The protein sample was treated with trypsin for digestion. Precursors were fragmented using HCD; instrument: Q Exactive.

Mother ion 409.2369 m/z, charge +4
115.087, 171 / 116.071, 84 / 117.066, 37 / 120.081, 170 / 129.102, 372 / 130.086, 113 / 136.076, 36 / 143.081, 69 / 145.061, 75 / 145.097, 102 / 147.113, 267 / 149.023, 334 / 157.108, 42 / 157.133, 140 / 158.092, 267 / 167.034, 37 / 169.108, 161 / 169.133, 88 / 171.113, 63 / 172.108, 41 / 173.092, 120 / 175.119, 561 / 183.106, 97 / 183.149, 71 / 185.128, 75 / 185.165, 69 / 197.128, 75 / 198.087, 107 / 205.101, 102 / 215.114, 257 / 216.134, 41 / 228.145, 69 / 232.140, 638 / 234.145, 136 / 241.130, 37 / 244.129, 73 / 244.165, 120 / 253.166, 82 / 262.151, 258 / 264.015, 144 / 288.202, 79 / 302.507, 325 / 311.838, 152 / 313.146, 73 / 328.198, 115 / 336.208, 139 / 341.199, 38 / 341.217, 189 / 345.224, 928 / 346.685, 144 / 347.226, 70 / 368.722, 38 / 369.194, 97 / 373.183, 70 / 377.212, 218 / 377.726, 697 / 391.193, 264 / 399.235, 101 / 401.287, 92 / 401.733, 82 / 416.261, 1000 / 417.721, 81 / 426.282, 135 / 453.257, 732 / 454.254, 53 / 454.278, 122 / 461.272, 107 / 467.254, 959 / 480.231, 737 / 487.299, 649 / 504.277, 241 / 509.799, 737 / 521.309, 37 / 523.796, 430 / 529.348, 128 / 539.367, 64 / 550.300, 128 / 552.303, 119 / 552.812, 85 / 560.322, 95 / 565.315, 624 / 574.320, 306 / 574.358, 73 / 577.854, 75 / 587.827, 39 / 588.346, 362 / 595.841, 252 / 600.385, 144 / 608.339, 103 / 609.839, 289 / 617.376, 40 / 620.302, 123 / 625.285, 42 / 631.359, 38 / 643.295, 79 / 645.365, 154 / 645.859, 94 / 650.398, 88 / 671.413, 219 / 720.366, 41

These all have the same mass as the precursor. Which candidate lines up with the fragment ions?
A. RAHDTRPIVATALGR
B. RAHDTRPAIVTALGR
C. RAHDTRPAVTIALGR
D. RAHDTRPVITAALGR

Option: D; peptide: RAHDTRPVITAALGR. Counting the matched b and y ions gives 14 for A, 12 for B, 13 for C and 17 for D.

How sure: 99%
Assignments: 115.087 int(AA-CO); 143.081 int(AA); 145.097 int(TA-CO); 157.108 y(1)-H2O; 157.133 int(AL-CO); 158.092 y(1)-NH3; 169.133 int(PV-CO); 171.113 int(LG); 173.092 int(TA); 175.119 y(1); 183.106 b(3)(2+); 185.128 int(AL); 197.128 int(PV); 215.114 y(2)-NH3; 228.145 b(2); 232.140 y(2); 244.129 int(TAA); 311.838 b(8)(3+); 328.198 y(3)-NH3; 345.224 y(3); 369.194 b(6)(2+); 373.183 int(DTR); 399.235 y(4)-NH3; 416.261 y(4); 417.721 b(7)(2+); 454.278 int(TRPV); 467.254 b(8)(2+); 480.231 b(4); 487.299 y(5); 523.796 b(9)(2+); 565.315 b(10)-H2O(2+); 574.320 b(10)(2+); 577.854 y(11)(2+); 588.346 y(6); 609.839 b(11)(2+)
Likely also present: M(+15.99)PINLSK, 2+, precursor 409.73. Ions: 147.113 y(1); 234.145 y(2); 347.226 y(3); 461.272 y(4); 574.358 y(5); 671.413 y(6)